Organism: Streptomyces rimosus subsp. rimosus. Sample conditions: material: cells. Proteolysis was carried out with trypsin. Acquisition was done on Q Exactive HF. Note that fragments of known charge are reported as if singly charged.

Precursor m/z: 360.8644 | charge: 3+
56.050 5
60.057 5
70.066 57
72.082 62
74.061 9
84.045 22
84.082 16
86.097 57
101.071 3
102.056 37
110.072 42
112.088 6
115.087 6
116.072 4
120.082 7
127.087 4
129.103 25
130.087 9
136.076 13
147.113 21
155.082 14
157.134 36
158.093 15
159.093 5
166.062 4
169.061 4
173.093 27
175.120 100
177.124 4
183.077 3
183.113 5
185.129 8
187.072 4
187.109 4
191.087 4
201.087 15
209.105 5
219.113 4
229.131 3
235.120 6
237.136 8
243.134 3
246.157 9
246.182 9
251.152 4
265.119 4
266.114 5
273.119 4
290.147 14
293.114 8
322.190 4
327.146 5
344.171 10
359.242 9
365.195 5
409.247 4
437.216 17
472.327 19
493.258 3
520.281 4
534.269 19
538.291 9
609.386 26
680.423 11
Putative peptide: AEAEAHLLAR
Certainty: 99%
Elemental formula: C46H77N15O15
Theoretical neutral mass: 1079.5724 Da
Precursor error: -0.9 ppm
Share of listed intensity explained: 45%
Cleavages seen: 7 of 9
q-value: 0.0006
Protein's organism: Streptomyces rimosus
Fragment annotation:
Imm-E-H2O	84.05
Imm-L/I	86.10
Imm-E	102.06
Imm-H	110.07
Imm-R-NH3	112.09
y1-NH3	158.09
a2	173.09
y1	175.12
b2-H2O	183.08
b2	201.09
y2-NH3	229.13
y2	246.16
int AHL	322.19
y3	359.24
y4	472.33
y5	609.39
y6	680.42